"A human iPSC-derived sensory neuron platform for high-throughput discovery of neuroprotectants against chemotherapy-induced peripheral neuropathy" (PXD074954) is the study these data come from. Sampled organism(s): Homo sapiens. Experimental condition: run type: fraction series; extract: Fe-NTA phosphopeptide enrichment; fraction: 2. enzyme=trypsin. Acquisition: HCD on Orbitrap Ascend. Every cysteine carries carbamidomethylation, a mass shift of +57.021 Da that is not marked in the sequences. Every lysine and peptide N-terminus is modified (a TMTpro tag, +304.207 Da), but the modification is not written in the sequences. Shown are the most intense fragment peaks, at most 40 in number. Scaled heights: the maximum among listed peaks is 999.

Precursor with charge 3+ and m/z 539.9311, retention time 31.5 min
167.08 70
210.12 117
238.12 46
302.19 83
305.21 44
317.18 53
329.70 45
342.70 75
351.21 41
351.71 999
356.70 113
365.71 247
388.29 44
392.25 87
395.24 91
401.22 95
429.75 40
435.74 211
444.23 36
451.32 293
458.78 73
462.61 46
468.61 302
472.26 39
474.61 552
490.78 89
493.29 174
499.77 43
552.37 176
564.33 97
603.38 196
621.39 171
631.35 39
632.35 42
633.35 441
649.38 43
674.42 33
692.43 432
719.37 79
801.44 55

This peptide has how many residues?
Residue count: 9.

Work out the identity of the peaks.
451.32  y1 +K
552.37  y2 +T
719.37  y3 +S[Phospho]
444.23  y5²⁺ +PA
392.25  b1 +S
493.29  b2 +T
564.33  b3 +A
621.39  y3-H3PO4
692.43  y4-H3PO4
395.24  y5-H3PO4²⁺
633.35  b4-H3PO4
801.44  b6-H3PO4
305.21  whole tag

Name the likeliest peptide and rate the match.
- STAS[Phospho]PAS[Phospho]TK | confident

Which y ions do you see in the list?
y1, y2, y3 and y5.

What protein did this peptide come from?
MYND-type zinc finger-containing chromatin reader ZMYND8 (ZMYND8, Q9ULU4), residues 472 to 480.